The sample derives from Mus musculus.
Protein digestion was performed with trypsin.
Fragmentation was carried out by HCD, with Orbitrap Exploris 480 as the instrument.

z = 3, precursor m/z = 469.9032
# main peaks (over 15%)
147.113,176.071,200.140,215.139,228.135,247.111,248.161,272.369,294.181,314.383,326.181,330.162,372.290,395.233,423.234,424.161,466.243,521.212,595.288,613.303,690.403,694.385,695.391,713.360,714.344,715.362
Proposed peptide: HSLQEVTSMTFK
Assignment confidence: confident, 99%
Error: +1.0 ppm
Backbone bonds with an ion: 7 of 11
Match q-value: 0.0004
Protein: Phosphatidylinositol 3,4,5-trisphosphate 5-phosphatase 1 (Inpp5d, Q9ES52)
Position in protein: 470-481
Assignments:
595.288  b5+
714.344  y6+
147.113  y1+
294.181  y2+
395.233  y3+
613.303  y5+
466.243  b4+